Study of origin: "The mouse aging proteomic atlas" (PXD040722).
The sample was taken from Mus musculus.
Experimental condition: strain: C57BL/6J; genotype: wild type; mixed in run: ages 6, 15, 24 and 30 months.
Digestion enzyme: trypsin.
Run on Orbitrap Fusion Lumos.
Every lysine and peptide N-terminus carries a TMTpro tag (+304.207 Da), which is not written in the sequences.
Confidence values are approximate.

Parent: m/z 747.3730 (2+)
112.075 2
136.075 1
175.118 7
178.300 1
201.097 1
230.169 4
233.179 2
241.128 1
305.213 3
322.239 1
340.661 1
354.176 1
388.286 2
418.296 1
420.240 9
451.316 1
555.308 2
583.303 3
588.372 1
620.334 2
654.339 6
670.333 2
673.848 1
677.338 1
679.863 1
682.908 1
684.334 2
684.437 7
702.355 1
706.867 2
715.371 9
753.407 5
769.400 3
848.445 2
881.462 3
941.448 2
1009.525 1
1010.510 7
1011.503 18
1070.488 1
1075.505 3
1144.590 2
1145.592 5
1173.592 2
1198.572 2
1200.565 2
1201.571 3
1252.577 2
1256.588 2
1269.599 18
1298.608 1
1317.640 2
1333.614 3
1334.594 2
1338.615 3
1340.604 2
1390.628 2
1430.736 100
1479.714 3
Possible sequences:
* DYAVQQYM(+15.99)R (confidence 0.90)
Precursor error: +0.6 ppm; Matched intensity: 18%; Source protein: Isobutyryl-CoA dehydrogenase, mitochondrial (Acad8, Q9D7B6); Position in protein: 379-387
Fragment annotation:
Imm-Y: 136.075
y1: 175.118
cleaved tag: 305.213
b1: 420.240
a2: 555.308
b2: 583.303
b3: 654.339
y5-CH4SO: 677.338
parent-CH4SO 2+: 715.371
b4: 753.407
b5: 881.462
b6: 1009.525